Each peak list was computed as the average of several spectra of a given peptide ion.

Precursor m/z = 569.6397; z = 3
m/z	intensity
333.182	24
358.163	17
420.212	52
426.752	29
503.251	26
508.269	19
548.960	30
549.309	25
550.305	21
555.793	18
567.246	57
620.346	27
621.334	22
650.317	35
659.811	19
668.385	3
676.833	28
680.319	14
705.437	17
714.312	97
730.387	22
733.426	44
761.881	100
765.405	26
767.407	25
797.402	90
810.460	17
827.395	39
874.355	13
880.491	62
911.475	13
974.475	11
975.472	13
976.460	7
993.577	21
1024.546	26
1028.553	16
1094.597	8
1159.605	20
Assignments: 333.182 -> y3 +SAR; 420.212 -> y4 +S; 567.246 -> y5 +M(ox); 714.312 -> y6 +F; 827.395 -> y7 +L; 974.475 -> y8 +F; 676.833 -> y12(2+); 761.881 -> y14(2+) +GI; 797.402 -> y15(2+) +A; 549.309 -> b6; 620.346 -> b7 +A; 733.426 -> b8 +L; 880.491 -> b9 +F; 993.577 -> b10 +L; 503.251 -> y5-CH4SO; 650.317 -> y6-CH4SO; 1094.597 -> y10-CH4SO; 765.405 -> y15-CH4SO(2+); 705.437 -> a8; 975.472 -> y8+i; 976.460 -> y8+2i
Sequence: LAGIGHALFLFM(ox)SSAR [0.99]
PTMs: oxidation on M12; Elemental formula: C78H123N21O20S; Share of listed intensity explained: 70%; Bond coverage: 11 of 15

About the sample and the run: Source organism: Zea mays. Fragment ions were generated by CID.